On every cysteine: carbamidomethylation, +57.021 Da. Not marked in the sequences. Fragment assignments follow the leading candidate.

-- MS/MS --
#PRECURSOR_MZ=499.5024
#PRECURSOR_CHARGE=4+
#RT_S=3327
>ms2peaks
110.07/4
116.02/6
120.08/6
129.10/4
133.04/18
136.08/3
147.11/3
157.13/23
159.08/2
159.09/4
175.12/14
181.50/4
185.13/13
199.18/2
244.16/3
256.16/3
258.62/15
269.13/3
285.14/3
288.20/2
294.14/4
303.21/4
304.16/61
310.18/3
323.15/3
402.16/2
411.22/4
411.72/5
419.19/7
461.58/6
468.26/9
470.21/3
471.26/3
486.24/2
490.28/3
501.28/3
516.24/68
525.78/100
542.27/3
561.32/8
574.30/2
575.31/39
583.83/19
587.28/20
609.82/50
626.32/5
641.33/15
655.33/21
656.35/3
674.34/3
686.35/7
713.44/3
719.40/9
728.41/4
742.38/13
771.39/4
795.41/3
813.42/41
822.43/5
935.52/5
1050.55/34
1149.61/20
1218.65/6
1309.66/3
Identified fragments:
y(1) +R 175.12
y(2) +E 304.16
y(3) +D 419.19
y(4) +P 516.24
y(4)++ 258.62
y(5) +A 587.28
y(5)++ 294.14
y(6) +V 686.35
b(4) 323.15
b(5) +F 470.21
b(6) +R 626.32
b(8) +PV 822.43
b(8)++ 411.72
b(9) +L 935.52
b(9)++ 468.26
b(10) +D 1050.55
b(10)++ 525.78
b(11) +V 1149.61
b(11)++ 575.31
b(12) +C 1309.66
b(12)++ 655.33
y(3)-NH3 402.16
y(5)-H2O++ 285.14
immonium H 110.07
immonium F 120.08
immonium C(cam) 133.04
Best candidate: AGGHFRPVLDVCVAPDER, probability 99%
Mods: only the fixed ones
Precursor error: +0.6 ppm
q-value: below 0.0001
From protein: WD domain, G-beta repeat-containing protein (TGME49_201710, S8F3F2)
Order taken from the database: A1-H4, P7-V8

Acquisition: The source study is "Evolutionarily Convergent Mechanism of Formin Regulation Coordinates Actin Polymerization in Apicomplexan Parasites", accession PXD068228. Source species: Toxoplasma gondii ME49. The sample: strain: ME49; extract: in-gel tryptic digest. Protease for the digest: trypsin. Instrument: Orbitrap Eclipse.